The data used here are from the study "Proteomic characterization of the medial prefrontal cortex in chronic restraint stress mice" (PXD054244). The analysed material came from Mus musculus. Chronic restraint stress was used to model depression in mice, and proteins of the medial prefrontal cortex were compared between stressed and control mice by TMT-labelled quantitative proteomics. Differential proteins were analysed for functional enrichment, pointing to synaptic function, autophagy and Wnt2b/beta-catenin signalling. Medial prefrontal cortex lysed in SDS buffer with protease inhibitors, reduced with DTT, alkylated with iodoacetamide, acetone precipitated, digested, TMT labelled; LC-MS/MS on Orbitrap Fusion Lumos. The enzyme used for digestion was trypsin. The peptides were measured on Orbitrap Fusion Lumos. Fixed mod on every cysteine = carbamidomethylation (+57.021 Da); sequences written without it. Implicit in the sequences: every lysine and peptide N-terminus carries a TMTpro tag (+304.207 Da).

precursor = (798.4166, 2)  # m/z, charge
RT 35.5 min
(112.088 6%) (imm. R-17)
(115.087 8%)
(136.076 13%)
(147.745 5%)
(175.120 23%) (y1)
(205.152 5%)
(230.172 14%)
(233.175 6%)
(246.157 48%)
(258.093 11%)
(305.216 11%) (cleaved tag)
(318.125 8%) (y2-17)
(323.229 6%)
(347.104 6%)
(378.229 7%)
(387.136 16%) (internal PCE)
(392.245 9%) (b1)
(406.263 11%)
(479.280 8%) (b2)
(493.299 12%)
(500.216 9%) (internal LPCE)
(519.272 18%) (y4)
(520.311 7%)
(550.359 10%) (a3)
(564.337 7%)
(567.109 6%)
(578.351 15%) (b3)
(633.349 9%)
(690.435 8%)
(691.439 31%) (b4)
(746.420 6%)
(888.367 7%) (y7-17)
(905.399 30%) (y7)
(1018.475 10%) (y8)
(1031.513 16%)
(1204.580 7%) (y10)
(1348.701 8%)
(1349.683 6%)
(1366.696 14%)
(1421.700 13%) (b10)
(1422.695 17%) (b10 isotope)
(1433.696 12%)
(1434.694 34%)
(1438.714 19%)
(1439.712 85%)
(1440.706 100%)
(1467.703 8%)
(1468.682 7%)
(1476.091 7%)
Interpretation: SSVLPCELACR - confident
Modifications: only the fixed ones | Calculated mass: 1594.8132 Da | Precursor error: +3.4 ppm | Intensity explained: 32% | Taxon: Mus musculus | Observed mass: 1594.819 Da | Stretches of unproven order: P5-E7, L8-C10